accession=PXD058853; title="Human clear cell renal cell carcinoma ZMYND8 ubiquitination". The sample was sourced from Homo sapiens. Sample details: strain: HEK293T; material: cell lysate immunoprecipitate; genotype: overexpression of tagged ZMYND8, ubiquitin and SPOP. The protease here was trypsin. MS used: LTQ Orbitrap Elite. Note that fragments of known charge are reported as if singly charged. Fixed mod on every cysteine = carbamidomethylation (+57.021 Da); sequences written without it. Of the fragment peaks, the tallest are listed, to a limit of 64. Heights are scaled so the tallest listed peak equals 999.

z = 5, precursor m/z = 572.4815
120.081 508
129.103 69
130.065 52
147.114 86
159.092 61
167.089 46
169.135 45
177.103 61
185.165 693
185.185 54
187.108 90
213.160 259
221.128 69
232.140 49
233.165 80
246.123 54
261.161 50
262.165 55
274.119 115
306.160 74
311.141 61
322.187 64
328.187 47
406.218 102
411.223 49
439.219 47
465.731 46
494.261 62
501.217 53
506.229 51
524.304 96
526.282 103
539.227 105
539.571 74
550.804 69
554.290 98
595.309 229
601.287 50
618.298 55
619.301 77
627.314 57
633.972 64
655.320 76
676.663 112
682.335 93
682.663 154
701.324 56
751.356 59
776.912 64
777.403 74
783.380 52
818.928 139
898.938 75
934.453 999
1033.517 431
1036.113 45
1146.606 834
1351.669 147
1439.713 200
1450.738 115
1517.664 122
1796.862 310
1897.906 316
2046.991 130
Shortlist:
1. SWLQGEIFTCSVVHEALHNHHTQK [0.90]
Calculated mass: 2857.3718 Da; Precursor error: -0.2 ppm; Intensity explained: 27%; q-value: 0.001; Precursor neutral mass: 2857.371 Da; Specificity: one end was not made by the enzyme; Order taken from the database: S1-W2, L3-E6, S11-V12, H14-Q23
Annotated peaks:
- F immonium, 120.08
- y1-H2O, 129.10
- y1, 147.11
- W immonium, 159.09
- a2, 246.12
- b2, 274.12
- int. ALH, 322.19
- y17³⁺, 682.34
- y17³⁺+i, 682.66
- b6, 701.32
- y14²⁺, 818.93
- y15²⁺, 898.94
- y11, 1351.67
- y12, 1450.74
- y15, 1796.86
- y16, 1897.91